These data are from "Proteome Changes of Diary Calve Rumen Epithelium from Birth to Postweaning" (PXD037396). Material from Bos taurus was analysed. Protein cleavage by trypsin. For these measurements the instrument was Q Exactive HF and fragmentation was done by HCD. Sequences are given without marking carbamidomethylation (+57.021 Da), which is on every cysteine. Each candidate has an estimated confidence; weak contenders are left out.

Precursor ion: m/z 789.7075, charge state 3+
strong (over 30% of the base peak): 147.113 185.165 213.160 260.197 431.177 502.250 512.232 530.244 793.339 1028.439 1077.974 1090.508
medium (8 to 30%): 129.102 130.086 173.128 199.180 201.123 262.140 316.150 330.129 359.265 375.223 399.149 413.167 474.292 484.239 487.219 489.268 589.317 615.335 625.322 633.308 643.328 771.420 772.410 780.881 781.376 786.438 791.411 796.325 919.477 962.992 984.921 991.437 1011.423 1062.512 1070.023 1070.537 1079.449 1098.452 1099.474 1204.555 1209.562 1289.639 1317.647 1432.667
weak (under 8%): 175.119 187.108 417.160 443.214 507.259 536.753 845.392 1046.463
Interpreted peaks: 147.113 (y1 +K) | 260.197 (y2 +I) | 507.259 (y4 +CS) | 1011.423 (y8) | 1098.452 (y9 +S) | 984.921 (y18++) | 1028.439 (y19++ +S) | 1077.974 (y20++ +V) | 213.160 (b2 +LV) | 129.102 (y1-H2O) | 130.086 (y1-NH3) | 185.165 (a2)
Likeliest peptide: LVVSGADRDGEGLSSQCECSIK
P(correct): 90%
PTMs: only the fixed ones
Formula: C94H159N29O38S2
Calculated monoisotopic mass: 2366.0842 Da
Cleavages seen: 8 of 21
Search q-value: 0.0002
Protein match: Desmoglein 3 (DSG3, E1BM91)
Position in protein: 234-255